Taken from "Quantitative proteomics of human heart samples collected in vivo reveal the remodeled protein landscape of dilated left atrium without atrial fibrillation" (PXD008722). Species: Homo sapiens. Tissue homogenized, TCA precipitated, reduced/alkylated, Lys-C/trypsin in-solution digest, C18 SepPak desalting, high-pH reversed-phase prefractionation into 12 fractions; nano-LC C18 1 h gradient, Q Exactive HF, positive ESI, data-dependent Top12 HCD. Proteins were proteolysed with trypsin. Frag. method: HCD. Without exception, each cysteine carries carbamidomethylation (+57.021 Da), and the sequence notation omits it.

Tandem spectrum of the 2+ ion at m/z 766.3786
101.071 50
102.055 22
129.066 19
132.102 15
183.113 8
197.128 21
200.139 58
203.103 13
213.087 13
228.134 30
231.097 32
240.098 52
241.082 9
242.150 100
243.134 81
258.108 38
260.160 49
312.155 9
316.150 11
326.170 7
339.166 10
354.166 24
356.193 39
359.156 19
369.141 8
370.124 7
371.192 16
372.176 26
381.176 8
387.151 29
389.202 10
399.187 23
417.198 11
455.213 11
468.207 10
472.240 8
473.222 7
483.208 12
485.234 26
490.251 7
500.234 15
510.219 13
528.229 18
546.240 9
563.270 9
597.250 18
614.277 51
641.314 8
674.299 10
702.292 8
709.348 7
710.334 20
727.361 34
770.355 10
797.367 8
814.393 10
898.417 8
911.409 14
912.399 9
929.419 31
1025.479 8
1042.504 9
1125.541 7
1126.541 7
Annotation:
101.071: immonium Q
102.055: immonium E
132.102: y1
200.139: a2
203.103: int TE-CO
213.087: int TE-H2O
228.134: b2
231.097: int TE
240.098: int QE-H2O
242.150: y2-H2O
243.134: y2-NH3
258.108: int QE
260.160: y2
316.150: int ISD
339.166: b3-NH3
356.193: b3
359.156: int TEQ
369.141: int QEE-H2O
371.192: y3-H2O
372.176: y3-NH3
387.151: int QEE
389.202: y3
417.198: int SDLT
468.207: b4-NH3
472.240: y4-H2O
473.222: y4-NH3
485.234: b4
490.251: y4
500.234: int LQEE
597.250: b5-NH3
614.277: b5
709.348: b6-H2O
710.334: b6-NH3
727.361: b6
797.367: b7-NH3
814.393: b7
911.409: b8-H2O
912.399: b8-NH3
929.419: b8
1025.479: b9-NH3
1042.504: b9
1125.541: b10-H2O
1126.541: b10-H2O 13C
Peptide candidates:
  NLQEEISDLTEQL: 50%
  NLQEEISDLTEQI: 50%
Mass alone cannot separate the I and L versions.
Neutral mass: 1530.743 Da